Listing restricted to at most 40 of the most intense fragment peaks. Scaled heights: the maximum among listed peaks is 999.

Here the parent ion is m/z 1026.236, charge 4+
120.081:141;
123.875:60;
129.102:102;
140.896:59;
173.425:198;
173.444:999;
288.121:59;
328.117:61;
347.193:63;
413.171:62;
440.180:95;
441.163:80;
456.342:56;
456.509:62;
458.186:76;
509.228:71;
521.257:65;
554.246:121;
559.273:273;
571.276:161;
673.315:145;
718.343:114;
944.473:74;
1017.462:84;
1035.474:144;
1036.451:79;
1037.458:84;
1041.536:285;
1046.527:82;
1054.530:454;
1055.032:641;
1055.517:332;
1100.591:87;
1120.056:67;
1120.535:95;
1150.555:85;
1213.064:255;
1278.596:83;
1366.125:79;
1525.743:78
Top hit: QEEAIFSTELESEALGEMPGQQATHLSFPSAINPDAEK (90%)
Calculated monoisotopic mass: 4100.9161 Da
Share of listed intensity explained: 58%
Bonds covered: 13 of 37
Protein: CDK5 regulatory subunit-associated protein 2 (Cdk5rap2, Q8K389)
Position in protein: 899-936
Order not shown by the fragments: Q1-A4, S7-E9, L10-L15, G16-E17, P19-T24, H25-F28, S30-I32, P34-D35, A36-K38
Labelled peaks: y3 = 347.193, y5 = 559.273, y6 = 673.315, y9 = 944.473, y10 = 1041.536, y10(2+) = 521.257, y14 = 1525.743, y20(2+) = 1054.530, y21(2+) = 1120.056, y23(2+) = 1213.064, b4 = 458.186, b5 = 571.276, b6 = 718.343, b9 = 1035.474, y1-H2O = 129.102, b4-H2O = 440.180, b4-NH3 = 441.163, b5-NH3 = 554.246, b9-H2O = 1017.462, int SEA = 288.121, F immonium = 120.081, y20(2+) M+1 = 1055.032

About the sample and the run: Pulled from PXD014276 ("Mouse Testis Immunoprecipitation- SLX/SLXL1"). This one is from Mus musculus. Sample conditions: material: testis lysate; treatment: SLX/SLXL1 antibody immunoprecipitation. Enzyme: trypsin. The experiment used HCD for fragmentation.